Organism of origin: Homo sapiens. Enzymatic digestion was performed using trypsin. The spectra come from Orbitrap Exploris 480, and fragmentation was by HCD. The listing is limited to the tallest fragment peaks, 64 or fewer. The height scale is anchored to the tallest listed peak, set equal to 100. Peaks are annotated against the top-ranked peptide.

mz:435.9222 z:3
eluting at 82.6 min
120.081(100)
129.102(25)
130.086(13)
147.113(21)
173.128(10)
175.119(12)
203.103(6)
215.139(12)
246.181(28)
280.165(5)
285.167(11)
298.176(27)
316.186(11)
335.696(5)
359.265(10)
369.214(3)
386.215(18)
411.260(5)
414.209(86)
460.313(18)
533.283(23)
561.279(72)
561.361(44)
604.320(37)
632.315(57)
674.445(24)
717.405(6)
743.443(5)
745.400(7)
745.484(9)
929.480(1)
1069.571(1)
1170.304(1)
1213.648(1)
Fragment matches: 147.113 = y1+, 246.181 = y2+, 359.265 = y3+, 460.313 = y4+, 561.361 = y5+, 674.445 = y6+, 745.484 = y7+, 285.167 = b3+, 414.209 = b4+, 561.279 = b5+, 632.315 = b6+, 745.400 = b7+, 129.102 = y1-H2O+, 130.086 = y1-NH3+, 929.480 = b9-H2O+, 386.215 = a4+, 533.283 = a5+, 604.320 = a6+, 717.405 = a7+, 203.103 = TT internal, 215.139 = LT internal, 298.176 = LTT-H2O internal, 316.186 = LTT internal, 120.081 = Imm-F
Suggested sequence: RGAEFALTTIVK - 0.99
Mods: none | Molecular formula: C59H100N16O17 | Share of listed intensity explained: 93% | Cleavages seen: 9 of 11 | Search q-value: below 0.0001 | Source protein: TATA-binding protein-associated factor 172 (BTAF1, O14981) | Protein positions: 1025-1036